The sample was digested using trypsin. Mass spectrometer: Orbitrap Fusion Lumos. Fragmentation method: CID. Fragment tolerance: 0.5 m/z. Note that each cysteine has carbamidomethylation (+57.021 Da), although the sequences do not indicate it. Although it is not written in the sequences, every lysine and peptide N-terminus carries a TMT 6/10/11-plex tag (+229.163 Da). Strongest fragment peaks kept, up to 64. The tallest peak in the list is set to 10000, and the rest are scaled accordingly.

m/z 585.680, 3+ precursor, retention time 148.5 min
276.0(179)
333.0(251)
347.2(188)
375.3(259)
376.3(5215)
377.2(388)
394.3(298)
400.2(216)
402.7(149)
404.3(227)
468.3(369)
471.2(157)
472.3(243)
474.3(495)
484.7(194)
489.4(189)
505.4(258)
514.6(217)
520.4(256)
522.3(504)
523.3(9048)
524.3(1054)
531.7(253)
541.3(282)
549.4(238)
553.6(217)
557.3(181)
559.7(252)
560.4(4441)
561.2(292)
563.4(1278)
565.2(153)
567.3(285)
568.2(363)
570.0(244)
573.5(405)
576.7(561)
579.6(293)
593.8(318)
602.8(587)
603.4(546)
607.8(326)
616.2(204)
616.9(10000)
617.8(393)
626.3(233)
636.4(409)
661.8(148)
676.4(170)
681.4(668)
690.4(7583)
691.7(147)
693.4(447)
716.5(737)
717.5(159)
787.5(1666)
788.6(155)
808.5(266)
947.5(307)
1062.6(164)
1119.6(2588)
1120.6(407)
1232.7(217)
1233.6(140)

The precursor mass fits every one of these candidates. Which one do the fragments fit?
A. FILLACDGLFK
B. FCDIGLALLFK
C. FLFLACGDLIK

Answer: A

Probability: 0.99
Identified fragments: 376.3 y1, 523.3 y2, 636.4 y3, 693.4 y4, 808.5 y5, 520.4 y7^2, 603.4 b3, 716.5 b4, 787.5 b5, 394.3 b5^2, 947.5 b6, 474.3 b6^2, 1062.6 b7, 531.7 b7^2, 1119.6 b8, 560.4 b8^2, 1232.7 b9, 616.9 b9^2, 505.4 y2-H2O, 472.3 b2-H2O, 607.8 b9-H2O^2, 524.3 y2 13C, 717.5 b4 13C, 788.6 b5 13C, 1120.6 b8 13C, 1233.6 b9 13C